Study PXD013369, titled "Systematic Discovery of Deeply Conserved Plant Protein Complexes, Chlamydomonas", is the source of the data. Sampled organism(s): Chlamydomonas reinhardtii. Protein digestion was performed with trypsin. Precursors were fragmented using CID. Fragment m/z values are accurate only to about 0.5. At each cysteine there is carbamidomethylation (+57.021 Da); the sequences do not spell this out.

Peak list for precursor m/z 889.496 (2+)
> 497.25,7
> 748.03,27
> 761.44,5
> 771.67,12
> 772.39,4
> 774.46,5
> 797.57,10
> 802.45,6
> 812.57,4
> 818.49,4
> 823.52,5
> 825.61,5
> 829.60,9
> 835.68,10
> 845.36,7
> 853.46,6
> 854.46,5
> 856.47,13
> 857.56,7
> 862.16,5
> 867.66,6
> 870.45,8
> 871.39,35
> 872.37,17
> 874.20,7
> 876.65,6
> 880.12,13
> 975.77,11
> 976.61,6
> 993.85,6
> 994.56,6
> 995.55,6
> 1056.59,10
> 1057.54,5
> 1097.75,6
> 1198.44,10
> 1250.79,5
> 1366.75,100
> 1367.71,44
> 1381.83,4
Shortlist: {"ALVKPNVTVGATVMYSK": "confident"}
Calculated mass: 1776.9808 Da; Matched intensity: 49%; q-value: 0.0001; Precursor neutral mass: 1776.977 Da
Peak annotations:
- y8, 856.47
- y10, 1056.59
- y13, 1366.75
- y14 2+, 748.03
- y15 2+, 797.57
- b8, 823.52
- b13, 1250.79
- b14, 1381.83
- y8 iso1, 857.56
- y10 iso1, 1057.54
- y13 iso1, 1367.71